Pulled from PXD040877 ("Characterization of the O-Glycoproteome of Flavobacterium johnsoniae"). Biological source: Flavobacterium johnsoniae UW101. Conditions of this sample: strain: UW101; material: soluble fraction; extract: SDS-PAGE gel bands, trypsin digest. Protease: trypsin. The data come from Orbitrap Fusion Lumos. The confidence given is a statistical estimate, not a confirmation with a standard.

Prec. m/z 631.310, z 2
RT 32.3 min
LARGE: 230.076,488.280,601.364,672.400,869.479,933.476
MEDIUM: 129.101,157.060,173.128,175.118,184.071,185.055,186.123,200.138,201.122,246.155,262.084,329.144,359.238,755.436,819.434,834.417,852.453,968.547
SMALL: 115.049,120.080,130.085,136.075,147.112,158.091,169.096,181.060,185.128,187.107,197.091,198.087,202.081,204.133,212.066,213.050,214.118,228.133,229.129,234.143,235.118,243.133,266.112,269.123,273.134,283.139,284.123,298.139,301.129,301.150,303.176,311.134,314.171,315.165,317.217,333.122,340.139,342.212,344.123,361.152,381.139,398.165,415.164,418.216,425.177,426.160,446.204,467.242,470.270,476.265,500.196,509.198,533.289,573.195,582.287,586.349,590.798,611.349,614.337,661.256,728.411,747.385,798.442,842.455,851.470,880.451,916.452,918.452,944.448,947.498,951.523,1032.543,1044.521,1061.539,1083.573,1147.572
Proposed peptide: NN(+0.98)VNM(+15.99)AIEIAR
Probability: 95%
Elemental formula: C51H88N16O19S; Calculated monoisotopic mass: 1260.6132 Da; Bond coverage: 10 of 10; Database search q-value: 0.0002; Protein: glutaryl-CoA dehydrogenase (ETF) (Fjoh_1290, A5FKE5); Measured neutral mass: 1260.605 Da; Residues the ladder does not order: none
What each peak is: 230.076 = b_2, 869.479 = y_8-CH4SO, 672.400 = y_6, 488.280 = y_4, 601.364 = y_5, 933.476 = y_8, 755.436 = y_7-CH4SO, 175.118 = y_1, 968.547 = y_9-CH4SO, 819.434 = y_7, 246.155 = y_2, 359.238 = y_3, 329.144 = b_3, 186.123 = VN-CO internal, 262.084 = NM(+15.99) internal, 1032.543 = y_9, 1083.573 = y_10-CH4SO, 426.160 = b_4-NH3, 214.118 = VN internal, 301.150 = a_3, 1147.572 = y_10, 212.066 = b_2-H2O, 229.129 = y_2-NH3, 573.195 = b_5-NH3, 202.081 = a_2, 916.452 = y_8-NH3, 333.122 = NM(+15.99)A internal, 311.134 = b_3-H2O, 470.270 = y_4-H2O, 158.091 = y_1-NH3, 314.171 = AIE internal, 446.204 = NM(+15.99)AI internal, 185.128 = AI internal, 467.242 = y_8 2+, 243.133 = IE internal, 342.212 = y_3-NH3, 361.152 = VNM(+15.99) internal, 213.050 = b_2-NH3, 425.177 = b_4-H2O, 661.256 = b_6